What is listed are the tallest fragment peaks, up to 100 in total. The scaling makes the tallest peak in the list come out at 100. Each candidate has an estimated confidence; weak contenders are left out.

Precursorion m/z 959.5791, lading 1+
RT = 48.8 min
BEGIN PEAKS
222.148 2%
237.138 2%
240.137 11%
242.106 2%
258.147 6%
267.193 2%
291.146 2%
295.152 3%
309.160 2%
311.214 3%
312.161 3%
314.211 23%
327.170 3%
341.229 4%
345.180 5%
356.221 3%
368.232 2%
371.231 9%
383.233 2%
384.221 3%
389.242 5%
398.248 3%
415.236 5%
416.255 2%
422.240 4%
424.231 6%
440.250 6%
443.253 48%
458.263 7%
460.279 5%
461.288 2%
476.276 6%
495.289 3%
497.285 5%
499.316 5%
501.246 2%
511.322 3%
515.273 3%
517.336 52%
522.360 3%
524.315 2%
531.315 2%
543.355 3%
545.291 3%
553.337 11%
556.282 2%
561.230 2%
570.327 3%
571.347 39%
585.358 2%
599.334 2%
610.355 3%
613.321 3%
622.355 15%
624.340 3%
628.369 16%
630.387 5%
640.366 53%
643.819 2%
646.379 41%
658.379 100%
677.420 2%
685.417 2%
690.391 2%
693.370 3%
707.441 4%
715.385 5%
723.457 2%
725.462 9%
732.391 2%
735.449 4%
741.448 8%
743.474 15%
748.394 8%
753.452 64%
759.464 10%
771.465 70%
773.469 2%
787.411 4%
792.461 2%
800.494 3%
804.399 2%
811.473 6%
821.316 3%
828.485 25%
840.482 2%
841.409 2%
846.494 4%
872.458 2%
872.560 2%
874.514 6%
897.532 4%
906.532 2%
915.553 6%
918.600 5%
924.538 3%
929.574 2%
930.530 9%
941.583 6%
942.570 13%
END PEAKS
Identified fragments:
y4: 389.242
y5: 517.336
y6: 646.379
y7: 759.464
b3: 314.211
b4: 443.253
b5: 571.347
b6: 658.379
b7: 771.465
b8: 828.485
y4-H2O: 371.231
y6-H2O: 628.369
y7-H2O: 741.448
b5-H2O: 553.337
b6-H2O: 640.366
b7-H2O: 753.452
a5: 543.355
a6: 630.387
a7: 743.474
a8: 800.494
int EK-H2O: 240.137
int EK: 258.147
int EKS-H2O: 327.170
int EKS: 345.180
int LLE: 356.221
int LEKS: 458.263
Proposed peptide: SLLEKSLGL
Confidence in the match: 0.99
Modified residues: none
Molecular formula: C43H78N10O14
Monoisotopic mass: 958.5699 Da
Precursor mass error: +2.0 ppm
Share of listed intensity explained: 70%
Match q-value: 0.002
Protein: Eukaryotic translation elongation factor 1 epsilon-1 (EEF1E1, O43324)
Protein positions: 8-16
Measured neutral mass: 958.572 Da
Residues the ladder does not order: S1-L2

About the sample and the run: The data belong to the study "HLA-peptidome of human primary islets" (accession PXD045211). Sample organism: Homo sapiens. Sample conditions: material: pancreatic islets; clinical group: non-diabetic donor; treatment: none (untreated); extract: HLA class I-bound peptides (W6/32 immunoprecipitation). Prep note: protease digestion skipped. Measured on timsTOF SCP.